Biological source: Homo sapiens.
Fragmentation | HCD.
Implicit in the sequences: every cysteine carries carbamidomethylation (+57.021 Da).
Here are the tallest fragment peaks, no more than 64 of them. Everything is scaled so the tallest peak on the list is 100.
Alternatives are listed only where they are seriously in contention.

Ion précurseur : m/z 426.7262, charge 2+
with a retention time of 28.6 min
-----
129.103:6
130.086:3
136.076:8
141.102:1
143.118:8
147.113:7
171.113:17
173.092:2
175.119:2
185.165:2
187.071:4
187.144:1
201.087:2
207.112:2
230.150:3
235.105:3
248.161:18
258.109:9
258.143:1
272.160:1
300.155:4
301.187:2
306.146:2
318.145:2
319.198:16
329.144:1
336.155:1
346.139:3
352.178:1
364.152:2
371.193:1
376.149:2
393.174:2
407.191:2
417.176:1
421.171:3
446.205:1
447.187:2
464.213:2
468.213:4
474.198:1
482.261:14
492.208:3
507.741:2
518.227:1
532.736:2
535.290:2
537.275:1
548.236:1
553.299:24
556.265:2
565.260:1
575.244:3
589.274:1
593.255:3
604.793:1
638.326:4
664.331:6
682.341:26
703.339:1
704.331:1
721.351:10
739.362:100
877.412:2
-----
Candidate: LGEAYATK
Estimated probability: 99%
Runners-up: none
Monoisotopic mass: 851.4389 Da
Error: -1.2 ppm
Cleavages seen: 7 of 7
Fragment matches: 129.103 is y1-H2O, 130.086 is y1-NH3, 136.076 is immonium Y, 143.118 is a2, 147.113 is y1, 171.113 is b2, 173.092 is internal AT, 187.071 is internal GE, 201.087 is internal EA, 230.150 is y2-H2O, 248.161 is y2, 258.109 is internal GEA, 272.160 is a3, 300.155 is b3, 301.187 is y3-H2O, 306.146 is internal AYA, 318.145 is internal YAT-H2O, 319.198 is y3, 336.155 is internal YAT, 346.139 is internal EAY-H2O, 364.152 is internal EAY, 371.193 is b4, 407.191 is internal AYAT, 421.171 is internal GEAY, 482.261 is y4, 535.290 is y5-H2O, 553.299 is y5, 664.331 is y6-H2O, 682.341 is y6, 721.351 is y7-H2O, 739.362 is y7